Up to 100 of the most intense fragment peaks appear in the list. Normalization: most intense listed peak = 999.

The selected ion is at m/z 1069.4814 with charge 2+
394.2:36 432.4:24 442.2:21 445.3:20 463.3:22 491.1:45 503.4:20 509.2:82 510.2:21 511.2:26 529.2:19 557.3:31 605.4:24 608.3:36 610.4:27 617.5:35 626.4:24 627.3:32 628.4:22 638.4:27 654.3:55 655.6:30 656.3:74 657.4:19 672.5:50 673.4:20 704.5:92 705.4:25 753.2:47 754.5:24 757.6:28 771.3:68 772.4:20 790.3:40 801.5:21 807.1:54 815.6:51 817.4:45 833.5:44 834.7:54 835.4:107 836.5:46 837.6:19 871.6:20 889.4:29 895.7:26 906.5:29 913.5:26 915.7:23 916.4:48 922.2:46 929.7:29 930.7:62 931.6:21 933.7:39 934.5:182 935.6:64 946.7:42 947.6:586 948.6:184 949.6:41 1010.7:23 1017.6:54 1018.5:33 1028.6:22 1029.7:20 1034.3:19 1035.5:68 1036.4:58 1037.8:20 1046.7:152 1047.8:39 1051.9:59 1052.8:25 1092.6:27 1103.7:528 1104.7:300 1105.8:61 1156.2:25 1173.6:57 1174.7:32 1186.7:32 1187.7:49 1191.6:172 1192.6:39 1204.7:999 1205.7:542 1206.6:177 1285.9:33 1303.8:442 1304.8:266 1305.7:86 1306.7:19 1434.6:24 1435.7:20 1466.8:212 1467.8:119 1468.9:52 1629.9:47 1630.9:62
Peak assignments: y4 432.4 | y5 503.4 | y6 617.5 | y7 704.5 | y8 833.5 | y9 947.6 | y10 1046.7 | y11 1103.7 | y12 1204.7 | y13 1303.8 | y14 1466.8 | y15 1629.9 | b3 394.2 | b4 509.2 | b6 835.4 | b7 934.5 | b8 1035.5 | b9 1092.6 | b10 1191.6 | b12 1434.6 | y9-H2O 929.7 | y10-H2O 1028.6 | y12-H2O 1186.7 | y12-NH3 1187.7 | b5-H2O 654.3 | b6-H2O 817.4 | b7-H2O 916.4 | b8-H2O 1017.6 | b10-H2O 1173.6 | a7 906.5 | b4+i 510.2 | y7+i 705.4 | b6+i 836.5 | b7+i 935.6 | y9+i 948.6 | y10+i 1047.8 | y11+i 1104.7 | b10+i 1192.6 | y12+i 1205.7 | y13+i 1304.8 | b12+i 1435.7 | y14+i 1467.8
Call: YDN[+0.9840]DYYVTGVNESNATALK, strong, 95%
Elemental formula: C93H136N22O36
Calculated mass: 2136.9488 Da
Intensity explained: 73%
Bonds covered: 13 of 18
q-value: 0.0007
From protein: LPXTG-motif cell wall anchor domain-containing protein/fimbrial isopeptide formation D2 domain-containing protein (SAMN02745229_01516, A0A1M5YIL5)
Protein positions: 99-117
Species: Butyrivibrio fibrisolvens
Order taken from the database: Y1-N3, T16-K19

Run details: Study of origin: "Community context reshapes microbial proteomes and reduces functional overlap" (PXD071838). Protease for the digest: trypsin. The spectra were recorded with CID fragmentation. Fragment tolerance: 0.5 m/z.